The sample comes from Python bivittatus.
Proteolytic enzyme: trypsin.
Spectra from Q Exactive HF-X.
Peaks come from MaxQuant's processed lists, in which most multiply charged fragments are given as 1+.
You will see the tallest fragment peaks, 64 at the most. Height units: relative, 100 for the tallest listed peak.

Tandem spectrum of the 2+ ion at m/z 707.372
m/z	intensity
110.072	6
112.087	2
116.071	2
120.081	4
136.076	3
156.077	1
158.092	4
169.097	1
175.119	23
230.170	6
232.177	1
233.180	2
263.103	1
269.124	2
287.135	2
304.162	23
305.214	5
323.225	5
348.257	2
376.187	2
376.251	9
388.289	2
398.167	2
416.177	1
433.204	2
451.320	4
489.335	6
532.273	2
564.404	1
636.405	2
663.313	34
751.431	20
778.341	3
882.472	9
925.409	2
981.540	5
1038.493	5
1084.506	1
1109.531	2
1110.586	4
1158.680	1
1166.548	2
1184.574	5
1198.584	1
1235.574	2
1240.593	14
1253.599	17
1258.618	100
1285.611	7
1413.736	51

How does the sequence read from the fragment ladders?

Charge 2+ and m/z 707.372 put the neutral mass of the precursor at 1412.729 Da.

y ions read from the C-terminal end; the starting point is water plus a proton (19.018):
y1 175.119: +156.101 = R
y2 304.162: +129.043 = E
y3 433.204: +129.042 = E
y4 532.273: +99.069 = V
y5 663.313: +131.040 = M
y6 778.341: +115.028 = D
y7 925.409: +147.068 = F
y8 1038.493: +113.084 = L/I
From the final y ion to the full peptide (MH+): 375.24 = A with the terminal +304.21

b ladder as read from the N-terminus, with a proton (1.007) as the base:
b1 376.251: +375.244 = A with the terminal +304.21
b2 489.335: +113.084 = L/I
b3 636.405: +147.070 = F
b4 751.431: +115.026 = D
b5 882.472: +131.041 = M
b6 981.540: +99.068 = V
b7 1110.586: +129.046 = E
Step from the final b ion to the whole peptide (MH+ - H2O): 285.14 = a gap, perhaps E + R, or V + W

matched_peptide = (tmtpro)-ALFDMVEER; calculated_mass = 1412.729 Da. Caveat: nothing in these steps tells L from I.

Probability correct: 99%
Fragment ions: immonium R-NH3 = 112.087; immonium F = 120.081; y1-NH3 = 158.092; y1 = 175.119; y2-NH3 = 287.135; y2 = 304.162; tag ion = 305.214; a1 = 348.257; internal LFD = 376.187; b1 = 376.251; y3-NH3 = 416.177; y3 = 433.204; b2 = 489.335; y4 = 532.273; b3 = 636.405; y5 = 663.313; b4 = 751.431; y6 = 778.341; b5 = 882.472; y7 = 925.409; b6 = 981.540; y8 = 1038.493; b7 = 1110.586; prec = 1413.736